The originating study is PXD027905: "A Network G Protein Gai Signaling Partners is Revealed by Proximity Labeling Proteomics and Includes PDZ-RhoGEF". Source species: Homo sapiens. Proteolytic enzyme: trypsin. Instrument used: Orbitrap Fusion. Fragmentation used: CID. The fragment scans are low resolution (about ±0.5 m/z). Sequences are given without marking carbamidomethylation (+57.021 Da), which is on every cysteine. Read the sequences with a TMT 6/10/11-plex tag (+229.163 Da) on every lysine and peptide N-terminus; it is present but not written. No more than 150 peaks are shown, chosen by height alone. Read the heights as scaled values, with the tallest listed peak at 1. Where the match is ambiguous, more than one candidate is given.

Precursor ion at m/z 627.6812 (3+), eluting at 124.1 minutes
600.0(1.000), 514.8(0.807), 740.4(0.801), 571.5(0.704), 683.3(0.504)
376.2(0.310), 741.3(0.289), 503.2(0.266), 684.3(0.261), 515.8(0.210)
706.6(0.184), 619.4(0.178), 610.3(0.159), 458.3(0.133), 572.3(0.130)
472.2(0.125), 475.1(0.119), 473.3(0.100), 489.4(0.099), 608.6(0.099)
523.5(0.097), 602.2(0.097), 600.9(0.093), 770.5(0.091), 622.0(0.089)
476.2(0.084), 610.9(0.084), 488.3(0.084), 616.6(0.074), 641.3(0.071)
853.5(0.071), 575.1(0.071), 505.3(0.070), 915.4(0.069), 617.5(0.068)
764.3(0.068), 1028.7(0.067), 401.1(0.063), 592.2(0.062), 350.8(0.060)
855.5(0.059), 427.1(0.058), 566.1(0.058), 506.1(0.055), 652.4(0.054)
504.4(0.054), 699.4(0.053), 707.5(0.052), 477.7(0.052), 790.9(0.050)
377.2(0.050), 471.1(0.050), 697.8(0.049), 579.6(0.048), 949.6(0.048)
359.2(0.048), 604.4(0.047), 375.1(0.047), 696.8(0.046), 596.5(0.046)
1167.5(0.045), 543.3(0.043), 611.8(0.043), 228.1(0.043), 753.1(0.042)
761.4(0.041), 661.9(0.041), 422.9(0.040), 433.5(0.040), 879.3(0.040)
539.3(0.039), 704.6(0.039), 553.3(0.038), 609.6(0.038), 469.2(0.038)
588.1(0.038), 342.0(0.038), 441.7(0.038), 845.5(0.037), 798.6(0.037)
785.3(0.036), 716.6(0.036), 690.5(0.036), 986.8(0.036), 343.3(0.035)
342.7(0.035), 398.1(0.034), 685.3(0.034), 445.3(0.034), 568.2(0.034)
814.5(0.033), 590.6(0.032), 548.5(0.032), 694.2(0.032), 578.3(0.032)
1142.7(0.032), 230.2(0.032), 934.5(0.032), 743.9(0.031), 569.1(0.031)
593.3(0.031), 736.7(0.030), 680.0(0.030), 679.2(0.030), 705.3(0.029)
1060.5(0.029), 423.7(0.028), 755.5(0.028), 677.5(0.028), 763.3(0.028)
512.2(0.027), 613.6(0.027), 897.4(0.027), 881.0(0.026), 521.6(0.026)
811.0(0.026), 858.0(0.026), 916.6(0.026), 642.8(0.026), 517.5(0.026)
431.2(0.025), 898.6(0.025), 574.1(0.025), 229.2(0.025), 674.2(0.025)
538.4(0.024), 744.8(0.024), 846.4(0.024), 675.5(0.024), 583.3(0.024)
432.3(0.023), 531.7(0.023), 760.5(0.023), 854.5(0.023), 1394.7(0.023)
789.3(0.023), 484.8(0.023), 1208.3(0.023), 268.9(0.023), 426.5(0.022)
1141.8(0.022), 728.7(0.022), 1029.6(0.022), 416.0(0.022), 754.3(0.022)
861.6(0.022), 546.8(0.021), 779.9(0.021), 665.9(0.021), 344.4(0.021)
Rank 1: IATEEAALLGPDQPAR, 0.99
Modifications: only the fixed ones
Formula: C79[13C]4H138N21[15N]O27
Explained intensity: 45%
Bonds covered: 5 of 15
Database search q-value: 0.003
Protein: Transcription factor HIVEP2 (HIVEP2, P31629)
Position in protein: 2338-2353
Species: Homo sapiens
Neutral mass: 1880.022 Da
Order not fixed by the main ion series: I1-E4, E5-A7, P11-R16
Peaks accounted for:
458.3,b7(2+)
475.1,y9-H2O(2+) or y9-NH3(2+)
514.8,b8(2+)
571.5,b9(2+)
600.0,b10(2+)
610.3,y12-H2O(2+)
619.4,y12(2+)
622.0,prec-H2O(3+)
683.3,y6
684.3,y6 13C
740.4,y7
741.3,y7 13C
853.5,y8
854.5,y8 13C
915.4,b7
916.6,b7 13C
1028.7,b8
1029.6,b8 13C